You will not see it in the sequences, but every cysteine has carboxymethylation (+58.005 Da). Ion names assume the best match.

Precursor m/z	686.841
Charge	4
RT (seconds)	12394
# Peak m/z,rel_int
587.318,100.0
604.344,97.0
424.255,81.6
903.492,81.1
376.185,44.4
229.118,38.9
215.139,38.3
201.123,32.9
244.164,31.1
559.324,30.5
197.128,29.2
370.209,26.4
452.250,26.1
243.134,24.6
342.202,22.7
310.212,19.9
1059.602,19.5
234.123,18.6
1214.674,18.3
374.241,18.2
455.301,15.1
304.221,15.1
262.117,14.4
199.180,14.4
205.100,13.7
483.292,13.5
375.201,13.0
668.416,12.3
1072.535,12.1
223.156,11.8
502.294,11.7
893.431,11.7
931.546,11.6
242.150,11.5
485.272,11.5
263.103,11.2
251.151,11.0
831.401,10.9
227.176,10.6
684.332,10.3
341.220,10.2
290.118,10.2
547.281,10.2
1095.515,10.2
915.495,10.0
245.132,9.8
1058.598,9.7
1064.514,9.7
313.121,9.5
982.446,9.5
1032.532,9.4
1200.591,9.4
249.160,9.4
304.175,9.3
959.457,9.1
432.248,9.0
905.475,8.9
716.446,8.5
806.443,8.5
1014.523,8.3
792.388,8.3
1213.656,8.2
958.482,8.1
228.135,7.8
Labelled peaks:
244.164 y2+ +PK
432.248 y4+ +ST
547.281 y5+ +N[+0.9840]
684.332 y6+ +H
831.401 y7+ +F
959.457 y8+ +Q
1072.535 y9+ +L
1064.514 y18++
215.139 b2+ +LT
1200.591 b21++
197.128 b2-H2O+
Suggested sequence: LTMGTLLNSDRDHAFLQFHN[+0.9840]STPK
Estimated probability: 45%
Next best: ITMGTLLNSDRDHAFLQFHN[+0.9840]STPK [45%]
The I/L forms fit the peaks equally well.

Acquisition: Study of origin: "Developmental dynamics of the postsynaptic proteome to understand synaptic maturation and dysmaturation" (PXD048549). Species in the dataset: Callithrix jacchus and Mus musculus. Recorded for this sample: health: normal; time: adult; extract: postsynaptic density fraction. Protease: trypsin. Tandem mass spectra were obtained on Q Exactive HF-X by means of HCD fragmentation.